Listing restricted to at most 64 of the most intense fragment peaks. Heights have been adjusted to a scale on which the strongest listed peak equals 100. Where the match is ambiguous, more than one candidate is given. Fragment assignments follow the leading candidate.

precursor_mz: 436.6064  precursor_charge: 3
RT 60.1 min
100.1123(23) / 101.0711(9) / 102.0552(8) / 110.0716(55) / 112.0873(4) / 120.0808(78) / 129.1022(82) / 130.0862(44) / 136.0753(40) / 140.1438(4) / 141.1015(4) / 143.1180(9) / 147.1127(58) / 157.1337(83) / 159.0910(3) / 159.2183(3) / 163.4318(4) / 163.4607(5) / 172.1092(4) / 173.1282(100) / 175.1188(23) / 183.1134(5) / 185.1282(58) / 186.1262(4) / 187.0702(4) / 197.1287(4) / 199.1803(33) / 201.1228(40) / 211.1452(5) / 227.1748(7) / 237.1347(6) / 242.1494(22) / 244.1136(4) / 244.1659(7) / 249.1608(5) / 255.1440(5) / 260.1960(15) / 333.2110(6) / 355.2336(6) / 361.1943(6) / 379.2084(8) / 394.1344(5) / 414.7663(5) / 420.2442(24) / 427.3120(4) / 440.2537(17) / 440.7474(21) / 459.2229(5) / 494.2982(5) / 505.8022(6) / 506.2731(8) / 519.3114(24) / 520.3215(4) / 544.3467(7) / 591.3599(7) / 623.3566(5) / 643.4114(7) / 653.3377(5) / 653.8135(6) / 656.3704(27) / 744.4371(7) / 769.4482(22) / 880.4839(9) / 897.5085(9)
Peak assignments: {"147.1127": "y1 +K", "333.2110": "y3 +SV", "420.2442": "y4 +S", "519.3114": "y5 +V", "656.3704": "y6 +H", "769.4482": "y7 +L", "897.5085": "y8 +Q", "505.8022": "y9++ +I", "185.1282": "b2 +LA", "129.1022": "y1-H2O", "130.0862": "y1-NH3", "880.4839": "y8-NH3", "440.2537": "y8-H2O++", "440.7474": "y8-NH3++", "157.1337": "a2", "199.1803": "internal-LI-CO", "227.1748": "internal-LI", "237.1347": "internal-HV", "242.1494": "internal-IQ", "355.2336": "internal-LIQ", "379.2084": "internal-QLH", "101.0711": "imm Q", "110.0716": "imm H"}
Match: LALIQLHVSSVK
Confidence: very high, 99%
Mods: none; Chemical formula: C60H106N16O16; Monoisotopic mass: 1306.7973 Da; Matched intensity: 56%; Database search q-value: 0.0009; Measured neutral mass: 1306.797 Da

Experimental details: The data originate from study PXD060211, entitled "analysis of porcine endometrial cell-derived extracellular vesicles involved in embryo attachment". Taxonomy: Sus scrofa domesticus. The sample: strain: primary endometrial cells; material: extracellular vesicles from cell culture medium; medium: DMEM without fetal bovine serum. Protein digestion was performed with trypsin. Acquisition instrument: Q Exactive.